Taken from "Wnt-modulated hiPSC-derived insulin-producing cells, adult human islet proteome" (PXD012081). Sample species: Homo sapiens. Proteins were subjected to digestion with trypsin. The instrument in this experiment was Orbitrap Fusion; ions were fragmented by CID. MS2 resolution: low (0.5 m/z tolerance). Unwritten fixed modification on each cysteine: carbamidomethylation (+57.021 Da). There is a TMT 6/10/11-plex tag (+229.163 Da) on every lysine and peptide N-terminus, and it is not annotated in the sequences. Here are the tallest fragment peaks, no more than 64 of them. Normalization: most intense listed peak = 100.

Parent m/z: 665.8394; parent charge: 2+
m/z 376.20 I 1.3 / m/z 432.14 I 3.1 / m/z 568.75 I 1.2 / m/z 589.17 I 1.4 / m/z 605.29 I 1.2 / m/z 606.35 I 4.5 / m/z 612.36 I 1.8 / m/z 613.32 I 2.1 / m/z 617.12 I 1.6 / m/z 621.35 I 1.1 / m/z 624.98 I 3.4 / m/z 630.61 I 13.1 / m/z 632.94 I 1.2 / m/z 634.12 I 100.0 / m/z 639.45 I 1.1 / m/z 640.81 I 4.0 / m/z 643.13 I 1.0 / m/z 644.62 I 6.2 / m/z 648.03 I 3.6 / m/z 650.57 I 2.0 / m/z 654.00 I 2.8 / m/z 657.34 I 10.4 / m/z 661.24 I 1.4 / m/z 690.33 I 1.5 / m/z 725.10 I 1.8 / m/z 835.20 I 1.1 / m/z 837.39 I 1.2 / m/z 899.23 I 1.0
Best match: SDNDM[Oxidation]FK
Confidence: 90%
Chemical formula: C51[13C]8H93N11[15N]2O19S
Theoretical neutral mass: 1329.6640 Da
Matched intensity: 2%
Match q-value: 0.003
Protein match: Rab GTPase-binding effector protein 1 (RABEP1, Q15276)
Protein positions: 393-399
Taxon: Homo sapiens
Observed mass: 1329.664 Da
Ion assignments: b2 432.14